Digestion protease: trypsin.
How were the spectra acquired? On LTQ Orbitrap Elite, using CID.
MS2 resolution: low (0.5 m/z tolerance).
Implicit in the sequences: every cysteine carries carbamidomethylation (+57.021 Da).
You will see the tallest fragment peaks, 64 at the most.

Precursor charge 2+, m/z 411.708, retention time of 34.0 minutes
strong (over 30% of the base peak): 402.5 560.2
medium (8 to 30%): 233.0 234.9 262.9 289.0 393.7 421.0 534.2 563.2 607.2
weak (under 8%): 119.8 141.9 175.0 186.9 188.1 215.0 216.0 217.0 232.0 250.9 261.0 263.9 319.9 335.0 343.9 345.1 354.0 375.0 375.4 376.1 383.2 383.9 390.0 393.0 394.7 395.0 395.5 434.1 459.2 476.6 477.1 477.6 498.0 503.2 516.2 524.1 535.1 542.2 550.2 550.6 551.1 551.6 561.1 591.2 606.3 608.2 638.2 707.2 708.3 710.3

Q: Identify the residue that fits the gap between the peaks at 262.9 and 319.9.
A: gap=57.0; residue=glycine (G); residue mass=57.0

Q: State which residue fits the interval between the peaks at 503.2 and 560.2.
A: Observed difference: 57.0. Matching residue: glycine (G). Residue mass: 57.0.

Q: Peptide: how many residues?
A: The peptide has 8 residues.

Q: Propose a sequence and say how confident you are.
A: DFGTLGGR
How sure: confident, 99%

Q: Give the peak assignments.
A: y2-NH3 215.0, a2 234.9, b2 262.9, y3 289.0, b3 319.9, precursor-H2O^2+ 402.5, b4 421.0, y5 503.2, b5-H2O 516.2, b5 534.2, b5 isotope 535.1, y6-H2O 542.2, y6 560.2, y6 isotope 561.1, a6 563.2

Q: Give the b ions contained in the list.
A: b2, b3, b4 and b5.

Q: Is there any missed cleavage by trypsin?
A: None.

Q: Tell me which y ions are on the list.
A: y3, y5 and y6.